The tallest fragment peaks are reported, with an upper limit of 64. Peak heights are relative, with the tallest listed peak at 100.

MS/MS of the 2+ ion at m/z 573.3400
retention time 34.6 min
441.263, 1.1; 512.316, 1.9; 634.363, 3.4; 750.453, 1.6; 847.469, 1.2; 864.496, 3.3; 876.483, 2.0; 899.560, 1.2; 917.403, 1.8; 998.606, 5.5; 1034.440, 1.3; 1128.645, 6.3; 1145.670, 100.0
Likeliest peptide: RILEVRNVF
Estimated confidence: highly likely, 90%
Next best: none
Mods: none; Chemical formula: C52H88N16O13; Calculated monoisotopic mass: 1144.6717 Da; Precursor mass error: -5.4 ppm; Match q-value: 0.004; Protein match: Small ribosomal subunit protein uS5m (MRPS5, P82675); Position in protein: 221-229; Observed mass: 1144.665 Da
Peak annotations: 634.363 [y5], 876.483 [y7], 512.316 [b4], 441.263 [b7++], 750.453 [b6-NH3], 864.496 [b7-NH3], 1145.670 [parent]

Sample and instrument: Species: Homo sapiens. These are peptides measured without any protease digest. For these measurements the instrument was Bruker Daltonics timsTOF series.